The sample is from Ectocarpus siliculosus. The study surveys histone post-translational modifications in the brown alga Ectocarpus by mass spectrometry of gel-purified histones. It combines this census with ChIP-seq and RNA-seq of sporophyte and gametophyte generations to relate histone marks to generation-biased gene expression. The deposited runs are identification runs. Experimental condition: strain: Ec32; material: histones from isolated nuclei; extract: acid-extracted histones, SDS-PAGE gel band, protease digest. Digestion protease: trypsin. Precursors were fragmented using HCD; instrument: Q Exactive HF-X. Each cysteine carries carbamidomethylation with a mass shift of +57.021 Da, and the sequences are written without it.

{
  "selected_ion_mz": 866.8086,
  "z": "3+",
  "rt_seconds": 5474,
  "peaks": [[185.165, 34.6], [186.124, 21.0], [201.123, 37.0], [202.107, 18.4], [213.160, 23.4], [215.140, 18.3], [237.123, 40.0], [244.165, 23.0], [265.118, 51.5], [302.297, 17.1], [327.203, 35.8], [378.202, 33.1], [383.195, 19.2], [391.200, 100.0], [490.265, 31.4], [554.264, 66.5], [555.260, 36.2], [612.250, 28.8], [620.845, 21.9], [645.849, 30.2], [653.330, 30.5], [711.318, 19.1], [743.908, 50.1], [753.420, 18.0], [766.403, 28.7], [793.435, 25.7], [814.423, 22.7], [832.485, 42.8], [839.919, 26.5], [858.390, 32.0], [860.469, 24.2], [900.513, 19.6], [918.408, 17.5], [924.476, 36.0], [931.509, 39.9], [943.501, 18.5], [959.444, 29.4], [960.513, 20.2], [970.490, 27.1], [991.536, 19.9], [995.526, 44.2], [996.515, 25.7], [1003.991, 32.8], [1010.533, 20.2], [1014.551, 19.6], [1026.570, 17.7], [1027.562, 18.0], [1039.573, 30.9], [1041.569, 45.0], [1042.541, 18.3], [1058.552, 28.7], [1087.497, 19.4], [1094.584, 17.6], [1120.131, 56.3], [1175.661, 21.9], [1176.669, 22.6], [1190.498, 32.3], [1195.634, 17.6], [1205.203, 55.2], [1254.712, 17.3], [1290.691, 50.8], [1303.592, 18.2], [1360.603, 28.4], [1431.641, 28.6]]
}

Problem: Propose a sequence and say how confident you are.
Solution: TYLVGDKITLADITVASALVYPM[Oxidation]K
Conf.: 0.99
Alternatives: nothing close

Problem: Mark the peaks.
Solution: y3 (391.20), y4 (554.26), b2 (265.12), b12 (1290.69), b14-H2O++ (743.91), y9 (995.53), a2 (237.12), y8 (924.48), y3-CH4SO (327.20), b3 (378.20), y4-CH4SO (490.27), y5 (653.33), b12++ (645.85), y6 (766.40), b15-H2O++ (793.44), b11 isotope (1176.67), b11 (1175.66), b9 (991.54), b20-NH3++ (1014.55), y11 (1195.63), y10 (1094.58)

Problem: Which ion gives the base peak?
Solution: m/z 391.200 = y3; the last 3 residues (PMK), charge 1+.

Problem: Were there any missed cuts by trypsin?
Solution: missed=1; after K7.

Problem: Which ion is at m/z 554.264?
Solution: That peak, m/z 554.264, is y4: the last 4 residues (YPMK), charge 1+.

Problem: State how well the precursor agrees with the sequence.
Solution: Theory gives m/z 866.8082; the error is then +0.5 ppm.